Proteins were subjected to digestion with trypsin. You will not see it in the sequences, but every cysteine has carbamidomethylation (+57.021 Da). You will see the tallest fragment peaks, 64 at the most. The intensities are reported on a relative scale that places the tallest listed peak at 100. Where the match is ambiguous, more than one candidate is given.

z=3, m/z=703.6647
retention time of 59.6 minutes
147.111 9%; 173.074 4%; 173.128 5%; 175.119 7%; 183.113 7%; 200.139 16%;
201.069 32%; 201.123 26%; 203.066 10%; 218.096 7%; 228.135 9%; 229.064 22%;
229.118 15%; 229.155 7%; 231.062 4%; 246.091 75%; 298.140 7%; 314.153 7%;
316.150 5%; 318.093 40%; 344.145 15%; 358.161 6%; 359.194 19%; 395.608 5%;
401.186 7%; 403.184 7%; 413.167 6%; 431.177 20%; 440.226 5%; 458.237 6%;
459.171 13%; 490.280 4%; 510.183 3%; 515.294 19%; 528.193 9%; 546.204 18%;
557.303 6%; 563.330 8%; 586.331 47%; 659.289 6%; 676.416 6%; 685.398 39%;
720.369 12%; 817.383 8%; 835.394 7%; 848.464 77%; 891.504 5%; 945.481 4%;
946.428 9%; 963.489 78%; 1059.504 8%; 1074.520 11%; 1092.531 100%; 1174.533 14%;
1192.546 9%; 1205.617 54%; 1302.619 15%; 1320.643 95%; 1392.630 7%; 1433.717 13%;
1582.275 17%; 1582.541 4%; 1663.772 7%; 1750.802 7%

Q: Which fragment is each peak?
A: y1+ +K = 147.111; y3+ +PD = 359.194; y4+ +R = 515.294; y5+ +A = 586.331; y6+ +V = 685.398; y7+ +Y = 848.464; y8+ +D = 963.489; y9+ +E = 1092.531; y10+ +L = 1205.617; y11+ +D = 1320.643; y12+ +I = 1433.717; y14+ +DD = 1663.772; b2+ +MN = 246.091; b15+ = 1750.802; y8-H2O+ = 945.481; y9-H2O+ = 1074.520; b2-NH3+ = 229.064; a2+ = 218.096; internal-LS-CO = 173.128; internal-LS-H2O = 183.113; internal-NL-CO = 200.139; internal-LS = 201.123; internal-SD = 203.066; internal-NL = 228.135; internal-DI = 229.118; internal-DD = 231.062; internal-LSD-H2O = 298.140; internal-LSD = 316.150; internal-SDD = 318.093; internal-DDI = 344.145; internal-DLE = 358.161; internal-LSDD = 431.177; internal-ARPD = 440.226; internal-DDID = 459.171; internal-YVAR = 490.280

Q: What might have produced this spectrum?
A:
#1 MNLSDDIDLEDYVARPDK	high, 99%

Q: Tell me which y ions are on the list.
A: y1, y3, y4, y5, y6, y7, y8, y9, y10, y11, y12 and y14.

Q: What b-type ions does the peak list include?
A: b2 and b15.